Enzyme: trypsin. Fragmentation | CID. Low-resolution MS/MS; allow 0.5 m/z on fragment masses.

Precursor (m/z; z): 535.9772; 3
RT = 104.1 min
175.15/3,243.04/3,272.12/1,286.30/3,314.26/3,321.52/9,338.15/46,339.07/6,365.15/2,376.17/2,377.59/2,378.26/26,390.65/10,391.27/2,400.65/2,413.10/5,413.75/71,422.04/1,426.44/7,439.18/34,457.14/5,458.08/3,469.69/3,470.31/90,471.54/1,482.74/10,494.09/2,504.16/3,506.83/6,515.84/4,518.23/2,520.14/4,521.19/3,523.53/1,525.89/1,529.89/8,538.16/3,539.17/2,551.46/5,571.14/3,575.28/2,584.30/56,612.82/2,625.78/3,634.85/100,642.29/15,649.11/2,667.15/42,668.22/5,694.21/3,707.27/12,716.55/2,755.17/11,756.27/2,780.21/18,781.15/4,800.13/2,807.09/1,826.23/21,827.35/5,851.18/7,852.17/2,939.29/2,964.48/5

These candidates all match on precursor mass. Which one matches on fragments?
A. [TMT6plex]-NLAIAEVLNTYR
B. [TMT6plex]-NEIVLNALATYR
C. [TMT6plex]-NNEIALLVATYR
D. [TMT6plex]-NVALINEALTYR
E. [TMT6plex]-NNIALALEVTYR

Selected: E, [TMT6plex]-NNIALALEVTYR. Series b and y, matched ions: 5 for A, 4 for B, 5 for C, 3 for D and 19 for E.

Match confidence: confident, 99%
Matched peaks: b10^2 at 634.85, b7^2 at 470.31, b6^2 at 413.75, b9^2 at 584.30, y2 at 338.15, y5 at 667.15, y3 at 439.18, b5^2 at 378.26, b6 at 826.23, y6 at 780.21, b4 at 642.29, b11-H2O^2 at 707.27, b5 at 755.17, y8^2 at 482.74, y6^2 at 390.65, b4^2 at 321.52, y7 at 851.18, y5 iso1 at 668.22, b6 iso1 at 827.35, y8 at 964.48, y4-H2O at 520.14, y6 iso1 at 781.15, b3 at 571.14, y4 at 538.16, y9^2 at 518.23, y7 iso1 at 852.17, b5 iso1 at 756.27